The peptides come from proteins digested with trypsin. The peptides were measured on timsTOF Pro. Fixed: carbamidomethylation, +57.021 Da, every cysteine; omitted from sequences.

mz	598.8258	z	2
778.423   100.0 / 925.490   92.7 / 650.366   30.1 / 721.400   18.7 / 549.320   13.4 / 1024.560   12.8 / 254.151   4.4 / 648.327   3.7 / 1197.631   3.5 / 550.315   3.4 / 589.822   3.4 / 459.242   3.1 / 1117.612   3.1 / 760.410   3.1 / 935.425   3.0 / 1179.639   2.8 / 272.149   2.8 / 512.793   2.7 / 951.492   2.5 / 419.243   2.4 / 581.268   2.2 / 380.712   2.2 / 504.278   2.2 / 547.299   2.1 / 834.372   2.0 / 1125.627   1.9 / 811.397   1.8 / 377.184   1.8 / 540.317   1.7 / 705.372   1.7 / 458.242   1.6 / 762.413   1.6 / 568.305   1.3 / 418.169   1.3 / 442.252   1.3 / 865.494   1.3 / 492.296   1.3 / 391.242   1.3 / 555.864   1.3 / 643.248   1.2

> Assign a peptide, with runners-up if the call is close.
1) ATVFGATGFLGR [0.99]

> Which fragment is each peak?
778.42 (y8), 925.49 (y9), 650.37 (y6), 721.40 (y7), 549.32 (y5), 1024.56 (y10), 254.15 (b3-H2O), 648.33 (b7), 589.82 (p-H2O 2+), 760.41 (y8-H2O), 380.71 (y8-H2O 2+), 504.28 (y10-NH3 2+), 1125.63 (y11), 377.18 (int. FGAT), 458.24 (b5-H2O), 492.30 (y4)

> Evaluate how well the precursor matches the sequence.
Referenced to the computed m/z of 598.8248, the error is +1.7 ppm.